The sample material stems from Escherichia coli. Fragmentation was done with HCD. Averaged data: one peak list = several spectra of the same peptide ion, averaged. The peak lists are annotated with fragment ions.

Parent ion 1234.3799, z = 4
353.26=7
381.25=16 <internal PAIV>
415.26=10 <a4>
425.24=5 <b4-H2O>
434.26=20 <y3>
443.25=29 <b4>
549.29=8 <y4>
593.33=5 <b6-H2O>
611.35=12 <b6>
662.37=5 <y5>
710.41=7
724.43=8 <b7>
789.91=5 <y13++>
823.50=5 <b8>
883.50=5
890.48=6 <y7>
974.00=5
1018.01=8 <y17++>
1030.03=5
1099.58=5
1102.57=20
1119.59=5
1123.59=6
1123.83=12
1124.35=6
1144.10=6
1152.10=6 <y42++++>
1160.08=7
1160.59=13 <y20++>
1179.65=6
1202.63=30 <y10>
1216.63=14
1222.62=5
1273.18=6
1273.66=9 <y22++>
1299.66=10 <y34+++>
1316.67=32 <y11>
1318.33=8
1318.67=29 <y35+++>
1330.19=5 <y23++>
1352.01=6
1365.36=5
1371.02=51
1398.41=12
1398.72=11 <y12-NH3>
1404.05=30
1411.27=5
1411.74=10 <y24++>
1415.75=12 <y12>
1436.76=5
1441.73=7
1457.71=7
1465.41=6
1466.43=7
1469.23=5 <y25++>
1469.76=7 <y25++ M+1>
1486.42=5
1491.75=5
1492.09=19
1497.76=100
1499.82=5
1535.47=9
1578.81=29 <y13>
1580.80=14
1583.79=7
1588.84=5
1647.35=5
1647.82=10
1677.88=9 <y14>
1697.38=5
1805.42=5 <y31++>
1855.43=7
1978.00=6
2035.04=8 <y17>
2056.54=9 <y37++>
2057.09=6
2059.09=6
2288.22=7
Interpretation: SLELPAIVGTGSVTSQVKN(deam)DDYLILDAVN(deam)NQVYVNPTNEVIDKMR (low, 50%); else SLELPAIVGTGSVTSQVKN(deam)DDYLILDAVNN(deam)QVYVNPTNEVIDKMR (low, 45%)
From protein: Phosphoenolpyruvate-protein phosphotransferase (ptsI, P08839); Protein positions: 196-240; Protein's organism: Escherichia coli